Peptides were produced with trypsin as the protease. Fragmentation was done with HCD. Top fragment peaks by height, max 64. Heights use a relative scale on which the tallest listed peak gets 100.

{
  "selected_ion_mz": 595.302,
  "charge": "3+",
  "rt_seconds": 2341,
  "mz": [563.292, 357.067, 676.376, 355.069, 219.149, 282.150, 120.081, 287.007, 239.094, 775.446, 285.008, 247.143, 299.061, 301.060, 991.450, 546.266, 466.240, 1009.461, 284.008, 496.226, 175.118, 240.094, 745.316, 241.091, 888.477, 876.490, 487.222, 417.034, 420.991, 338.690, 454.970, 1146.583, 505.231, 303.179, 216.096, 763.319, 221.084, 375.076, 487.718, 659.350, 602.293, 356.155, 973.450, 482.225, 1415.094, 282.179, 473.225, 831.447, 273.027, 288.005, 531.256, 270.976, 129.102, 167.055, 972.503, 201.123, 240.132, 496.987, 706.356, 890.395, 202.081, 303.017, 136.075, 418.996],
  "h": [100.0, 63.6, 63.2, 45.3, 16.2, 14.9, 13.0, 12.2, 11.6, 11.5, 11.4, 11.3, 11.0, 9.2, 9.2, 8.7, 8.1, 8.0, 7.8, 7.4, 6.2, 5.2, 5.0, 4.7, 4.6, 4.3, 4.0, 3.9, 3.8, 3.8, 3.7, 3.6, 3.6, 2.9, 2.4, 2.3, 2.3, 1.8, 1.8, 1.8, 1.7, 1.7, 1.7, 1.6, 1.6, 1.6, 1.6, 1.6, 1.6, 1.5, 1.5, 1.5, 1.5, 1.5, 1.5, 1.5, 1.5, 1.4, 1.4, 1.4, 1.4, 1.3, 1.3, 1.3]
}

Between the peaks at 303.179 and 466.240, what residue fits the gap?
gap=163.061; residue=tyrosine (Y); residue mass=163.063

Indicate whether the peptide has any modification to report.
The answer is no.

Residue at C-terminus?
Arginine, symbol R.

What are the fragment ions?
175.118 y1 +R | 303.179 y2 +Q | 466.240 y3 +Y | 563.292 y4 +P | 282.150 y4++ | 676.376 y5 +L | 338.690 y5++ | 775.446 y6 +V | 876.490 y7 +T | 247.143 b2 +VF | 1009.461 b10 | 546.266 y4-NH3 | 659.350 y5-NH3 | 1146.583 y10-H2O | 531.256 b5-H2O | 602.293 b6-H2O | 890.395 b9-H2O | 991.450 b10-H2O | 219.149 a2 | 201.123 internal TV | 202.081 internal NS | 216.096 internal TN | 120.081 immonium F | 136.075 immonium Y

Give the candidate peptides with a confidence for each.
VFTNSASSNTVLPYQR
How sure: 99%

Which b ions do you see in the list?
b2 and b10.

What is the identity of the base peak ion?
Identity of m/z 563.292: y4 - the last 4 residues (PYQR), charge 1+.

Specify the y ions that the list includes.
y1, y2, y3, y4, y5, y6 and y7.

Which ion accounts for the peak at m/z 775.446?
m/z 775.446: y6, the last 6 residues (VLPYQR), charge 1+.